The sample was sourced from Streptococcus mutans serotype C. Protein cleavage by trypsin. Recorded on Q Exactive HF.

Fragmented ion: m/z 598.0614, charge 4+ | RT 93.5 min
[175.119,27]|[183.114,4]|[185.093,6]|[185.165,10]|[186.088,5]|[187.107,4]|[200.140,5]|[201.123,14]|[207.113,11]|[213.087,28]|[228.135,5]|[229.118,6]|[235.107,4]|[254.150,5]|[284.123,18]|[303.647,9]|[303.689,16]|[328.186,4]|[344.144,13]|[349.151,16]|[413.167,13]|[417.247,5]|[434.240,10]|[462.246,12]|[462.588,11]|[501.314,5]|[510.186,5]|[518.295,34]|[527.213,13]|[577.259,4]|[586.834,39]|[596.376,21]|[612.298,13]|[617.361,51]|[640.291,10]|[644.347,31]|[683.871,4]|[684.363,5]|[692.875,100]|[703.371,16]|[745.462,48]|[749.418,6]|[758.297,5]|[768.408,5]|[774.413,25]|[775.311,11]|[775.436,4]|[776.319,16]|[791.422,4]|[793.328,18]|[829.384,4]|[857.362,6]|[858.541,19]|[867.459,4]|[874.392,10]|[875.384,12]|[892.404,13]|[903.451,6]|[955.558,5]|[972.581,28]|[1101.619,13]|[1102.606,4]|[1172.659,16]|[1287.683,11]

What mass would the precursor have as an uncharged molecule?
The expression (m/z − 1.00728) × 4 evaluates to 2388.216 Da.

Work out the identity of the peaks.
175.119 (y1 +R); 417.247 (y3 +LE); 518.295 (y4 +T); 617.361 (y5 +V); 745.462 (y6 +K); 858.541 (y7 +L); 972.581 (y8 +N); 1101.619 (y9 +E); 1172.659 (y10 +A); 586.834 (y10++); 1287.683 (y11 +D); 644.347 (y11++); 692.875 (y12++ +P); 462.246 (y12+++); 749.418 (y13++ +I); 235.107 (b2 +YA); 349.151 (b3 +N); 577.259 (b5 +LD); 793.328 (b7 +DT); 892.404 (b8 +V); 955.558 (y8-NH3); 683.871 (y12-H2O++); 684.363 (y12-NH3++); 775.311 (b7-H2O); 776.319 (b7-NH3); 874.392 (b8-H2O); 875.384 (b8-NH3); 207.113 (a2); 183.114 (internal TV-H2O); 185.093 (internal PD-CO); 186.088 (internal AN); 200.140 (internal NL-CO); 201.123 (internal TV); 213.087 (internal PD); 228.135 (internal NL); 229.118 (internal LD); 284.123 (internal PDA); 344.144 (internal LDD); 413.167 (internal PDAE); 640.291 (internal PDAENL)

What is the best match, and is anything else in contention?
1. YANLDDTVIPDAENLKVTLER: 0.99

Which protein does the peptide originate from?
2,3-bisphosphoglycerate-dependent phosphoglycerate mutase (gpmA, P59161), residues 138 to 158.

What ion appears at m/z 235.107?
The peak at m/z 235.107 is the ion b2, which here means the first 2 residues (YA), charge 1+.